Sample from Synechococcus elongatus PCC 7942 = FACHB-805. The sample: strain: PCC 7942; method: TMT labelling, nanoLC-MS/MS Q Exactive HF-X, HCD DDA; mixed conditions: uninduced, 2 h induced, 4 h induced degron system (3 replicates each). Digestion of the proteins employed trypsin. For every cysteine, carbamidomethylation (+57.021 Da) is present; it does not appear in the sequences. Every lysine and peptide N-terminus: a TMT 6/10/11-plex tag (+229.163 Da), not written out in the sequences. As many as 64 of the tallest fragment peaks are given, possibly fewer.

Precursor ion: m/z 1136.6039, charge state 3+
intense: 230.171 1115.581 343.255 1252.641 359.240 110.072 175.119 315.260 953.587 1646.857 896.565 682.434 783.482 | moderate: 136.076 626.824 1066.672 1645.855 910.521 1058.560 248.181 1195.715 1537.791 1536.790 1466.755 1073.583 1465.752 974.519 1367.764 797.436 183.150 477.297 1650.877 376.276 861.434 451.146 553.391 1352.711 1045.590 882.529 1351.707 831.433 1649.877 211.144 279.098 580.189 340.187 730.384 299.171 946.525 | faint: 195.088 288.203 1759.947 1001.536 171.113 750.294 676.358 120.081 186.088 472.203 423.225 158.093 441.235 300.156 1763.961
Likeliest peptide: LPLETLGLEGDYDILANVHGGGLTGQADAIR
ID confidence: 99%
Modifications: only the fixed ones; Monoisotopic mass: 3406.7935 Da; Error: -1.1 ppm; Intensity explained: 83%; Cleavages seen: 23 of 30; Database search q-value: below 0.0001; From protein: Small ribosomal subunit protein uS9 (rpsI, Q31L34); Observed mass: 3406.790 Da
Assigned peaks: 110.072: immonium H | 136.076: immonium Y | 158.093: y1-17 | 171.113: internal LG | 175.119: y1 | 183.150: internal PL-28 | 186.088: internal AN | 195.088: internal HG | 211.144: internal PL | 230.171: intact tag | 279.098: internal DY | 288.203: y2 | 299.171: internal LAN | 300.156: internal GLE | 315.260: a1 | 340.187: internal PLE | 343.255: b1 | 359.240: y3 | 441.235: internal PLET | 451.146: internal GDYD | 553.391: b3 | 626.824: y13^2+ | 676.358: y14^2+ | 682.434: b4 | 730.384: y7 | 783.482: b5 | 831.433: y8 | 896.565: b6 | 953.587: b7 | 1001.536: y10 | 1058.560: y11 | 1066.672: b8 | 1115.581: y12 | 1195.715: b9 | 1252.641: y13 | 1351.707: y14 | 1352.711: y14 isotope | 1367.764: b11 | 1465.752: y15 | 1466.755: y15 isotope | 1536.790: y16 | 1537.791: y16 isotope | 1645.855: b13 | 1646.857: b13 isotope | 1649.877: y17 | 1650.877: y17 isotope